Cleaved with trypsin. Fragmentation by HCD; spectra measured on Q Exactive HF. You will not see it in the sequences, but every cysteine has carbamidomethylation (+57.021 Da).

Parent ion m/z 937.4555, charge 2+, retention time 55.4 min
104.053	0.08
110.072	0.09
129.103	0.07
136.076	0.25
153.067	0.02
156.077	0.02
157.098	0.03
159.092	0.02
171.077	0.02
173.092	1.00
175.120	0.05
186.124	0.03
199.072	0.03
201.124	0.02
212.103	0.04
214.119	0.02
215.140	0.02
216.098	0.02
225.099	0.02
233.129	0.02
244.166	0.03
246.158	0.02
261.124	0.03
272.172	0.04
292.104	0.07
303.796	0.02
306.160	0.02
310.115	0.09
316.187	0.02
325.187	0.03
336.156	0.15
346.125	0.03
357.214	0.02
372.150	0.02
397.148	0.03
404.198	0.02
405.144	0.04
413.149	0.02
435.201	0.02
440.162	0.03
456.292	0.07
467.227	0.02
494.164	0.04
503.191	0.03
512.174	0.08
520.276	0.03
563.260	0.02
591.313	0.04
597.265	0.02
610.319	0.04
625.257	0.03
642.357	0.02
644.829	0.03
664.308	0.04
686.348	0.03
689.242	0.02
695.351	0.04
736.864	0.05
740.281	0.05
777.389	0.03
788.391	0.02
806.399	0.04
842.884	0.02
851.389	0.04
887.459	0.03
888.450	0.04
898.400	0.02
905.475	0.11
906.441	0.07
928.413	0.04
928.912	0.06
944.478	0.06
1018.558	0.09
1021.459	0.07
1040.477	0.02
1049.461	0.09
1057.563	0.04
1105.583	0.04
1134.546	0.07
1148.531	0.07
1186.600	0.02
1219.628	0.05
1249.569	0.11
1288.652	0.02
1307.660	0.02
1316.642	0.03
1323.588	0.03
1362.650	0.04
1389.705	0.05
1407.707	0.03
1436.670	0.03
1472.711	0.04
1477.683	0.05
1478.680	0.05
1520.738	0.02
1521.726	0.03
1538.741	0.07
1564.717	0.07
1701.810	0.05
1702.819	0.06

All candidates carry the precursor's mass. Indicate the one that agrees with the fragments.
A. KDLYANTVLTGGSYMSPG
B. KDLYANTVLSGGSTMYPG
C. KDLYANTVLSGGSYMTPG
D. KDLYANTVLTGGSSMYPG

Best fit: B
Ion matches (b and y): 8 for A, 14 for B, 11 for C and 11 for D.

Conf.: near certain
What each peak is: 104.053: imm. M, 136.076: imm. Y, 173.092: y2, 201.124: int TV, 216.098: int NT, 233.129: int YP-CO, 261.124: int YP, 336.156: y3, 357.214: b3, 520.276: b4, 591.313: b5, 610.319: b12²⁺, 644.829: b13-H2O²⁺, 695.351: b14-H2O²⁺, 788.391: b7-H2O, 806.399: b7, 842.884: b16-NH3²⁺, 887.459: b8-H2O, 888.450: b8-NH3, 905.475: b8, 1018.558: b9, 1105.583: b10, 1219.628: b12, 1288.652: b13-H2O, 1389.705: b14-H2O, 1407.707: b14, 1520.738: b15-H2O, 1521.726: b15-NH3, 1538.741: b15, 1701.810: b16, 1702.819: b16 M+1